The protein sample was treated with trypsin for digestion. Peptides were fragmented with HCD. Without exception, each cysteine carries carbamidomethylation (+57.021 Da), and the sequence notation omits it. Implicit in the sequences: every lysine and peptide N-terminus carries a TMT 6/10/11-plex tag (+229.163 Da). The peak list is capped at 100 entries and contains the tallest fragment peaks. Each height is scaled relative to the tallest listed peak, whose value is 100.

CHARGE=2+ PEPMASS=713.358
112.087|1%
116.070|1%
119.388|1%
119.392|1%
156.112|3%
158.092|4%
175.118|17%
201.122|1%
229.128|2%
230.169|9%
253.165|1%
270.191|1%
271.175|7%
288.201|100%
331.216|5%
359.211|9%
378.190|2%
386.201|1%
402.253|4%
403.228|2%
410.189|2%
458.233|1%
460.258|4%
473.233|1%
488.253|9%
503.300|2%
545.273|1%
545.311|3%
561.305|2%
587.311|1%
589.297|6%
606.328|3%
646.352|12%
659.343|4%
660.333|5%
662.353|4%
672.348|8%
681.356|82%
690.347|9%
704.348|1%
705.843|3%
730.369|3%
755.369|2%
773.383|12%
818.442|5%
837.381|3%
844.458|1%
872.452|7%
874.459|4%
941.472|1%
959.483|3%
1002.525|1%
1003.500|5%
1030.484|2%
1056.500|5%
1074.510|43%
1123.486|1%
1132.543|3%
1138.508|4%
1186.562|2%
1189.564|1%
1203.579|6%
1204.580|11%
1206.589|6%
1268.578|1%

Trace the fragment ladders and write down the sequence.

The 2+ precursor ion, m/z 713.358, has neutral mass 1424.701 Da.

The y ladder begins at 19.018 (water plus a proton) and is read from the C-terminus:
y1 175.118: +156.100 = R
y2 288.201: +113.083 = L/I
y3 403.228: +115.027 = D
Gap from the last y ion to MH+: 1022.48 = a gap, left open

b series | from N-terminus | start H+ (1.007):
b1 359.211: +358.204 = E with the terminal +229.16
b2 488.253: +129.042 = E
b3 589.297: +101.044 = T
b4 690.347: +101.050 = T
b5 837.381: +147.034 = M(+15.99)
b? 1138.508: +301.127 = a gap, left open
What remains between the final b ion and the whole peptide (MH+, less water)? 269.19 = maybe L/I + R; order not shown

Between the cleavages of b 837.381 and y 403.228, by the precursor mass: 186.11 = maybe S + V; order not shown

Putting the steps together: EETTM[+15.9949]<gap 186.11>DLR. This is not a full sequence. Read L as L or I.

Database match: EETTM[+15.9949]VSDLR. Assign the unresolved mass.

Gap 186.11 -> VS (186.100)
Total: 1424.702 Da calculated, 1424.701 Da from the precursor.

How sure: 99%
Peak identities: 112.09 [imm. R-NH3]; 158.09 [y1-NH3]; 175.12 [y1]; 230.17 [intact tag]; 270.19 [y2-H2O]; 271.18 [y2-NH3]; 288.20 [y2]; 331.22 [a1]; 359.21 [b1]; 386.20 [y3-NH3]; 403.23 [y3]; 460.26 [a2]; 473.23 [y4-NH3]; 488.25 [b2]; 561.31 [a3]; 589.30 [b3]; 662.35 [a4]; 681.36 [p-CH4SO^2]; 690.35 [b4]; 704.35 [p-H2O^2]; 773.38 [b5-CH4SO]; 837.38 [b5]; 872.45 [b6-CH4SO]; 874.46 [y8-CH4SO]; 959.48 [b7-CH4SO]; 1003.50 [y9-CH4SO]; 1074.51 [b8-CH4SO]; 1138.51 [b8]